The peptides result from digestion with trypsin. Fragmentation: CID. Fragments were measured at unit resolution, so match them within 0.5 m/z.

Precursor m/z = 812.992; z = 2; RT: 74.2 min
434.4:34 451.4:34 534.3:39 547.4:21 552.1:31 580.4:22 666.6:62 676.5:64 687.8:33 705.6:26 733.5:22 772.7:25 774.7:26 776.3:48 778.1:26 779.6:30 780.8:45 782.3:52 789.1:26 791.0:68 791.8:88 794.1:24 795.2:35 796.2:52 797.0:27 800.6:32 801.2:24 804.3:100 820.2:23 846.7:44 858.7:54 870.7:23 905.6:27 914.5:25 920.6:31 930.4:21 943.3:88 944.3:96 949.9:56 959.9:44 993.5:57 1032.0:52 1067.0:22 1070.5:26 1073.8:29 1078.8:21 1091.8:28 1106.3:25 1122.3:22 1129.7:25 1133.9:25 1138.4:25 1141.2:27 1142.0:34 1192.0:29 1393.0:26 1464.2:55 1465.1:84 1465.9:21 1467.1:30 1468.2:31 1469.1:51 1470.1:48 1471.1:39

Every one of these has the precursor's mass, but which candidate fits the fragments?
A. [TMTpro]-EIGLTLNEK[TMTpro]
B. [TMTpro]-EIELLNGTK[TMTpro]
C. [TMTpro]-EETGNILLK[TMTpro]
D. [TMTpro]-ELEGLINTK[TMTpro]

(D)
Matched b and y ions by option: 6 for A, 10 for B, 4 for C and 14 for D.

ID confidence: 99%
What each peak is:
* 434.4 = b1
* 451.4 = y1
* 547.4 = b2
* 666.6 = y3
* 676.5 = b3
* 733.5 = b4
* 779.6 = y4
* 804.3 = parent-H2O++
* 846.7 = b5
* 949.9 = y6
* 959.9 = b6
* 1073.8 = b7
* 1078.8 = y7
* 1192.0 = y8